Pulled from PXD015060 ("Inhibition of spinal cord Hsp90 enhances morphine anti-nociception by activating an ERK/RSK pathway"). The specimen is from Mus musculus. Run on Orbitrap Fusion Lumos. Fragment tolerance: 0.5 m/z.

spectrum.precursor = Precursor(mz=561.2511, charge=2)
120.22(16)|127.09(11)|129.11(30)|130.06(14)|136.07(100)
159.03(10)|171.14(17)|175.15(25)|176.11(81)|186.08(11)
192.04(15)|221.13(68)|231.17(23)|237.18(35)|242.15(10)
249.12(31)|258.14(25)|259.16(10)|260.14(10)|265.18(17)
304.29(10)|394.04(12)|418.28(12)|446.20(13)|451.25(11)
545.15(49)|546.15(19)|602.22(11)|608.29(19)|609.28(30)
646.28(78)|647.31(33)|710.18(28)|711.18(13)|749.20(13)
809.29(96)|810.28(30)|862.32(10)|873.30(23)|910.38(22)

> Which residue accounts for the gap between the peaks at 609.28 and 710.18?
Observed 100.90, residue mass 101.05, matched to threonine (T).

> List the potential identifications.
FTYTGTEM(+15.99)R (0.99)

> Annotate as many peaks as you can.
immonium Y (136.07), y1 (175.15), a2 (221.13), b2-18 (231.17), b2 (249.12), y3 (451.25), y5 (609.28), y6 (710.18), y6 isotope (711.18), y7 (873.30)

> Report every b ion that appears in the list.
b2.